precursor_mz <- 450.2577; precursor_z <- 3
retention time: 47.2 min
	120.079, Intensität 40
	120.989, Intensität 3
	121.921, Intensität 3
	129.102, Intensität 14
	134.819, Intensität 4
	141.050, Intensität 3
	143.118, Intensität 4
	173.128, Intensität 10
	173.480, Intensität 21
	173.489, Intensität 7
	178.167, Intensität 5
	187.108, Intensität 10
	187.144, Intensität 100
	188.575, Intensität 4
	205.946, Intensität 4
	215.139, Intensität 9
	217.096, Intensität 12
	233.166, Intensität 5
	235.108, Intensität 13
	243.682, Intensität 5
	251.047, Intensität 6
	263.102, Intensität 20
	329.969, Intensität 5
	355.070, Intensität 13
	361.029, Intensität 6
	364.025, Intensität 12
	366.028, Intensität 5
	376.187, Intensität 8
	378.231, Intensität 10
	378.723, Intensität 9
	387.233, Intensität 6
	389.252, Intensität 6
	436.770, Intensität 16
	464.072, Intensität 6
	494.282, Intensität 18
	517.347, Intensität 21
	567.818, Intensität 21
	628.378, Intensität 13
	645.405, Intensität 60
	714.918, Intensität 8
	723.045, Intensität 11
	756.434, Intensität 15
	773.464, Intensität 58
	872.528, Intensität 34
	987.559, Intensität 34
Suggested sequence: TLFDVQQKRTL, confident, 99%
Modifications: none
Elemental formula: C60H101N17O18
Precursor mass error: +0.2 ppm
Share of listed intensity explained: 73%
Backbone bonds with an ion: 7 of 10
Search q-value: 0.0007
Source protein: Coatomer subunit alpha (COPA, P53621)
Location: 473-483
Protein's organism: Homo sapiens
Neutral mass: 1347.751 Da
Residues whose order the peaks leave open: T1-L2, R9-L11
Fragment ions: a2 = 187.144 | y5 = 645.405 | y6 = 773.464 | immonium F = 120.079 | y8 = 987.559 | y7 = 872.528 | y9²⁺ = 567.818 | y4 = 517.347 | internal FD = 263.102 | y8²⁺ = 494.282 | y7²⁺ = 436.770 | y6-NH3 = 756.434 | y5-NH3 = 628.378 | internal FD-CO = 235.108 | y6-H2O²⁺ = 378.231 | b2 = 215.139 | y6-NH3²⁺ = 378.723 | internal LFD = 376.187 | y3 = 389.252 | y6²⁺ = 387.233

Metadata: The sample is from Homo sapiens. Experimental condition: run type: fraction series; strain: SK-N-MC expressing HLA-A*02:01; material: cells; health: Ewing sarcoma; treatment: untreated; extract: HLA class I peptides (bb7.2 immunoprecipitation); fraction: 9. Digestion enzyme: none used. Analysis was carried out on Orbitrap Fusion.